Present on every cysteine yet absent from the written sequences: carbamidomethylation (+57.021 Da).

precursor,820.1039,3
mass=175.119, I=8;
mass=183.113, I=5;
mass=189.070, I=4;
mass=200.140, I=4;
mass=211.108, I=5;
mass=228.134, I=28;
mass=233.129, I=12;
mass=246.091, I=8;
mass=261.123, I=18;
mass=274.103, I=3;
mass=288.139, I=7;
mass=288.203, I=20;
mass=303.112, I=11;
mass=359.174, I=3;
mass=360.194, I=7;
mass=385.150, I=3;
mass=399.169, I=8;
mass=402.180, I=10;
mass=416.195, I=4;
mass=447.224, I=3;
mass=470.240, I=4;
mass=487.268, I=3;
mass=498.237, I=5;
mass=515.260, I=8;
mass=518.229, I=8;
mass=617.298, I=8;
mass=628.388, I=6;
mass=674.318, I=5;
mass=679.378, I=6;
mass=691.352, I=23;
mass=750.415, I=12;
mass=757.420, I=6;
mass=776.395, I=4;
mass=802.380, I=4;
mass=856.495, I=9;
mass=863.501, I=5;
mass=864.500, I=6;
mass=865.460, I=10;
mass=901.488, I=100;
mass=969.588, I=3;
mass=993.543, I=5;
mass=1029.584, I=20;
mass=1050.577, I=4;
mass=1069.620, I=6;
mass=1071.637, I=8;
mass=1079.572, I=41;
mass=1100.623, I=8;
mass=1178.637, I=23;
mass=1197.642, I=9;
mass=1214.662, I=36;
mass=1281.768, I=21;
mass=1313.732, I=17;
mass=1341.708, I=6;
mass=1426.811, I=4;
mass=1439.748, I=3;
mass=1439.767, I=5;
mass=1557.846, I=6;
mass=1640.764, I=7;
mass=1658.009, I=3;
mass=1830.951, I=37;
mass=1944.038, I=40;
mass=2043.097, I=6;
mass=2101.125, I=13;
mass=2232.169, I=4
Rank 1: INMGVITGDMLVNAKPLPASFNR (0.99)
Chemical formula: C108H180N30O31S2; Calculated mass: 2457.2872 Da; Matched intensity: 59%; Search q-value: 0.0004; Taxon: Saccharomyces cerevisiae; Order not fixed by the main ion series: I1-N2, G8-D9, P16-L17, P18-N22
Fragment assignments:
mass=175.119, I=8, assignment=y1;
mass=183.113, I=5, assignment=?;
mass=189.070, I=4, assignment=internal MG;
mass=200.140, I=4, assignment=a2;
mass=211.108, I=5, assignment=b2-NH3;
mass=228.134, I=28, assignment=b2;
mass=233.129, I=12, assignment=?;
mass=246.091, I=8, assignment=internal NM;
mass=261.123, I=18, assignment=?;
mass=274.103, I=3, assignment=internal TGD;
mass=288.139, I=7, assignment=internal MGV;
mass=288.203, I=20, assignment=?;
mass=303.112, I=11, assignment=internal NMG;
mass=359.174, I=3, assignment=b3;
mass=360.194, I=7, assignment=?;
mass=385.150, I=3, assignment=?;
mass=399.169, I=8, assignment=b4-NH3;
mass=402.180, I=10, assignment=internal NMGV;
mass=416.195, I=4, assignment=b4;
mass=447.224, I=3, assignment=?;
mass=470.240, I=4, assignment=?;
mass=487.268, I=3, assignment=a5;
mass=498.237, I=5, assignment=b5-NH3;
mass=515.260, I=8, assignment=b5;
mass=518.229, I=8, assignment=?;
mass=617.298, I=8, assignment=?;
mass=628.388, I=6, assignment=?;
mass=674.318, I=5, assignment=y6-NH3;
mass=679.378, I=6, assignment=?;
mass=691.352, I=23, assignment=y6;
mass=750.415, I=12, assignment=?;
mass=757.420, I=6, assignment=?;
mass=776.395, I=4, assignment=?;
mass=802.380, I=4, assignment=?;
mass=856.495, I=9, assignment=?;
mass=863.501, I=5, assignment=?;
mass=864.500, I=6, assignment=?;
mass=865.460, I=10, assignment=y16(2+);
mass=901.488, I=100, assignment=y8;
mass=969.588, I=3, assignment=?;
mass=993.543, I=5, assignment=?;
mass=1029.584, I=20, assignment=y9;
mass=1050.577, I=4, assignment=?;
mass=1069.620, I=6, assignment=?;
mass=1071.637, I=8, assignment=?;
mass=1079.572, I=41, assignment=?;
mass=1100.623, I=8, assignment=y10;
mass=1178.637, I=23, assignment=?;
mass=1197.642, I=9, assignment=y11-NH3;
mass=1214.662, I=36, assignment=y11;
mass=1281.768, I=21, assignment=?;
mass=1313.732, I=17, assignment=y12;
mass=1341.708, I=6, assignment=?;
mass=1426.811, I=4, assignment=y13;
mass=1439.748, I=3, assignment=?;
mass=1439.767, I=5, assignment=?;
mass=1557.846, I=6, assignment=y14;
mass=1640.764, I=7, assignment=?;
mass=1658.009, I=3, assignment=?;
mass=1830.951, I=37, assignment=y17;
mass=1944.038, I=40, assignment=y18;
mass=2043.097, I=6, assignment=y19;
mass=2101.125, I=13, assignment=?;
mass=2232.169, I=4, assignment=?

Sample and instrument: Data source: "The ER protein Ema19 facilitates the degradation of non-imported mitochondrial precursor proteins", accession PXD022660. Species in the dataset: Chlamydomonas reinhardtii and Saccharomyces cerevisiae. Recorded for this sample: material: cell lysate; medium: full medium with 2% glucose; extract: GFP-Trap co-immunoprecipitation, on-bead tryptic digest. The peptides come from proteins digested with trypsin. Note that the instrument was Q Exactive HF. Note that fragments of known charge are reported as if singly charged.